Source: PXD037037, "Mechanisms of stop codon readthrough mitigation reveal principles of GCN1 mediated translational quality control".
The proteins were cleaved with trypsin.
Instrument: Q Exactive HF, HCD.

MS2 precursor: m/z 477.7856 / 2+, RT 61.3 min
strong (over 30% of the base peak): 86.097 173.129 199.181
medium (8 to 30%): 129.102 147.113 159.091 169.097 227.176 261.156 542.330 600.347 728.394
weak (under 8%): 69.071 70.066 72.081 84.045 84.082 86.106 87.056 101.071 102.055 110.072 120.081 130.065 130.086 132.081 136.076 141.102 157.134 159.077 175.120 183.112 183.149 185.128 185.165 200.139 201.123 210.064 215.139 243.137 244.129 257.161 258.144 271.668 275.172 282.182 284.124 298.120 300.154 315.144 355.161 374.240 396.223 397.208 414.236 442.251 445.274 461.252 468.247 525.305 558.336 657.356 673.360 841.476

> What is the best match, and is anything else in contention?
1. ILADPALNK - confident

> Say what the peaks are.
86.097 imm. L/I, 199.181 a2, 542.330 y5, 227.176 b2, 169.097 internal PA, 261.156 y2, 129.102 y1-H2O, 147.113 y1, 728.394 y7, 141.102 internal PA-CO, 70.066 imm. P, 397.208 internal LADP, 374.240 y3, 282.182 internal PAL, 84.082 imm. K-NH3, 284.124 internal ADP, 355.161 internal ADPA, 130.086 y1-NH3, 841.476 y8, 657.356 y6, 157.134 internal LA-CO, 185.128 internal LA, 525.305 y5-NH3, 396.223 internal PALN, 87.056 imm. N, 244.129 y2-NH3, 271.668 y5²⁺, 445.274 y4, 300.154 internal LAD

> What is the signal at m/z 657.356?
m/z 657.356 = y6; the last 6 residues (DPALNK), charge 1+.

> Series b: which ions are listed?
b2.